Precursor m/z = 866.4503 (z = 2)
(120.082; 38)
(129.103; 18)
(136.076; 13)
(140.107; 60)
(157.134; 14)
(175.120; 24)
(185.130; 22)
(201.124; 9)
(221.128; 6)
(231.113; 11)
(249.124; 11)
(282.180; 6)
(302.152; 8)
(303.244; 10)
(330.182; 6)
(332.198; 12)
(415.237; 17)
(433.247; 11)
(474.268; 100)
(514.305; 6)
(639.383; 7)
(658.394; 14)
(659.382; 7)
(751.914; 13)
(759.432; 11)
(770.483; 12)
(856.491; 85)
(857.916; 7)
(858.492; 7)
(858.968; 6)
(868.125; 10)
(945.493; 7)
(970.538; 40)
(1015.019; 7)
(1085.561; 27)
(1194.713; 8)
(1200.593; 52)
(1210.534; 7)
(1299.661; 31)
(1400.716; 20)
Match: LAFTVDDNPTK[Propionyl]PTTR
ID confidence: 90%
PTMs: propionylation on K11
Formula: C76H122N20O26
Calculated monoisotopic mass: 1730.8839 Da
Bond coverage: 11 of 14
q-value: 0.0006
Protein match: WW domain-containing oxidoreductase (WWOX, Q9NZC7)
Location: 90-104
Protein's organism: Homo sapiens
Interpreted peaks: y1 (175.120); y4 (474.268); y5 (658.394); y6 (759.432); y7 (856.491); y8 (970.538); y9 (1085.561); y10 (1200.593); y11 (1299.661); y12 (1400.716); b2 (185.130); b3 (332.198); b4 (433.247); b4-H2O (415.237); b5-H2O (514.305); a2 (157.134); TV internal (201.124); FT-CO internal (221.128); FT-H2O internal (231.113); FT internal (249.124); K[Propionyl]P internal (282.180); Imm-F (120.082)

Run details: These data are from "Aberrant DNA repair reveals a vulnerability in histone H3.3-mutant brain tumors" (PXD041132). The sample was obtained from Homo sapiens. Conditions of this sample: strain: U2OS; material: cells (histone gel bands from total extract). The peptides result from digestion with trypsin. Precursors were fragmented using HCD; instrument: Q Exactive HF.